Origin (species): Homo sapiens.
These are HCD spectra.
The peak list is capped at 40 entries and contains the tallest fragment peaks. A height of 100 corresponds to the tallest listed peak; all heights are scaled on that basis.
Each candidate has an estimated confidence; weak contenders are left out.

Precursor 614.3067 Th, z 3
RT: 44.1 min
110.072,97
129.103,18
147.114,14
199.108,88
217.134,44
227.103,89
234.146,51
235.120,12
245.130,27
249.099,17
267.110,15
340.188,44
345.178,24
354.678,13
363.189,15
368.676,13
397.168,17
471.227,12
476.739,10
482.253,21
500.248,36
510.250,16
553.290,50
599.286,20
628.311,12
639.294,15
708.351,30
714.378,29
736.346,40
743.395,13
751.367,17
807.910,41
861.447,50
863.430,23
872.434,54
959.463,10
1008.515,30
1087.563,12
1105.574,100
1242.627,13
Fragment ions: {"147.114": "y1 +K", "234.146": "y2 +S", "363.189": "y3 +E", "500.248": "y4 +H", "714.378": "y6 +TL", "861.447": "y7 +F", "1008.515": "y8 +F", "1105.574": "y9 +P", "553.290": "y9++", "1242.627": "y10 +H", "751.367": "y12++ +MQ", "807.910": "y13++ +L", "872.434": "y14++ +E", "227.103": "b2 +PE", "340.188": "b3 +L", "471.227": "b4 +M", "599.286": "b5 +Q", "736.346": "b6 +H", "368.676": "b6++", "129.103": "y1-H2O", "345.178": "y3-H2O", "1087.563": "y9-H2O", "863.430": "y14-H2O++", "199.108": "a2", "708.351": "a6", "235.120": "internal-HP", "245.130": "internal-LM", "249.099": "internal-HE-H2O", "267.110": "internal-HE", "397.168": "internal-MQH", "510.250": "internal-LMQH", "110.072": "imm H"}
Proposed peptide: PELMQHPFFTLHESK
Assignment confidence: confident
Mods: none; Calculated mass: 1839.8978 Da; Bond coverage: 13 of 14; Protein: Dual specificity mitogen-activated protein kinase kinase 6 (MAP2K6, P52564); Position in protein: 306-320; Measured neutral mass: 1839.898 Da; Order not shown by the fragments: T10-L11